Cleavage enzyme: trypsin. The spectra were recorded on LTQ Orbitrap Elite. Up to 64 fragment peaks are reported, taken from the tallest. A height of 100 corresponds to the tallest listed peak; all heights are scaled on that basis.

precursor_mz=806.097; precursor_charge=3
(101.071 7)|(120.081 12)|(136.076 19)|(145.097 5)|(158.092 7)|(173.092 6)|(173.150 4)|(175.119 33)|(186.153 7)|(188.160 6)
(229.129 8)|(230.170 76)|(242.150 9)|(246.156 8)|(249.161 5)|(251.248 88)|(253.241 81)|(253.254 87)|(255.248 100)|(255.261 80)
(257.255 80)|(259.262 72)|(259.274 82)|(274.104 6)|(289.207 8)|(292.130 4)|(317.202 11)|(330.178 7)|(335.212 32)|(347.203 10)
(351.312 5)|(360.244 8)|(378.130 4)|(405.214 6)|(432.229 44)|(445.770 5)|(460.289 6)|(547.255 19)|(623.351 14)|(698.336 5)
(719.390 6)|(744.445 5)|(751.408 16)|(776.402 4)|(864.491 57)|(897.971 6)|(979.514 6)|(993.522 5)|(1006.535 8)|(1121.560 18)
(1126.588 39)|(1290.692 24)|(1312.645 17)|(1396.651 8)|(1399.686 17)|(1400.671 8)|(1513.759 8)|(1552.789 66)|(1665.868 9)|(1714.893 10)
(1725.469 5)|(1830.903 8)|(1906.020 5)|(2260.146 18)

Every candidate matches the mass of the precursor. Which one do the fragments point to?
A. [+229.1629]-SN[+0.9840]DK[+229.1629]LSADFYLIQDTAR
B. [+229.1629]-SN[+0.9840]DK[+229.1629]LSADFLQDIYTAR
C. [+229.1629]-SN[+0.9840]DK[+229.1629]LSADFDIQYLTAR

C, sequence [+229.1629]-SN[+0.9840]DK[+229.1629]LSADFDIQYLTAR.

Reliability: 0.98
Fragment matches: 175.119 -> y1 | 246.156 -> y2 | 347.203 -> y3 | 460.289 -> y4 | 623.351 -> y5 | 751.408 -> y6 | 864.491 -> y7 | 979.514 -> y8 | 1126.588 -> y9 | 1312.645 -> y11 | 1399.686 -> y12 | 317.202 -> b1 | 432.229 -> b2 | 547.255 -> b3 | 1290.692 -> b8 | 719.390 -> b9²⁺ | 1552.789 -> b10 | 1665.868 -> b11 | 158.092 -> y1-NH3 | 229.129 -> y2-NH3 | 330.178 -> y3-NH3 | 289.207 -> a1 | 274.104 -> int(SAD) | 378.130 -> int(DFD) | 405.214 -> int(IQY) | 101.071 -> Imm-Q | 120.081 -> Imm-F | 136.076 -> Imm-Y | 230.170 -> whole tag